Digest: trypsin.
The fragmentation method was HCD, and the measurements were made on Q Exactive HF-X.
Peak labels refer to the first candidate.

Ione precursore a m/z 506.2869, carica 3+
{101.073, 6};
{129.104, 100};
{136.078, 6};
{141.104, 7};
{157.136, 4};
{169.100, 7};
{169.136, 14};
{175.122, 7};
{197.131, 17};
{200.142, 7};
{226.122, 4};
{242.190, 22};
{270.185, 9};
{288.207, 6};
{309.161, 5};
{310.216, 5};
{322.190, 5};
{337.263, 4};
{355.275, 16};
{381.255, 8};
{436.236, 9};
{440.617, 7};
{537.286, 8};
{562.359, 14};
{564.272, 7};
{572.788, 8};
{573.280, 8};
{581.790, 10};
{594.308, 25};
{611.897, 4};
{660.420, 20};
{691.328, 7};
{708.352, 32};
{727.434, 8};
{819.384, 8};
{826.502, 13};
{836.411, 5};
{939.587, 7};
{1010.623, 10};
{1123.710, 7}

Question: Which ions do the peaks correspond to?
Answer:
101.073 → immonium Q
169.136 → b3-H2O(2+)
175.122 → y1
226.122 → int(PAG)
242.190 → b2
322.190 → y2
337.263 → b3-H2O
355.275 → b3
436.236 → y3
537.286 → y4
572.788 → y11-H2O(2+)
573.280 → y11-NH3(2+)
581.790 → y11(2+)
594.308 → y5
691.328 → y6-NH3
708.352 → y6
819.384 → y7-NH3
836.411 → y7

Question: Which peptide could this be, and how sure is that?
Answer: LKIPAGTQNGTNFR - 99%
Further peaks fit a co-eluting peptide: AKPVIAIVGRPNVGK (3+, m/z 507.00): b2 200.142, y7 727.434, y8 826.502, y9 939.587, y10 1010.623, y11 1123.710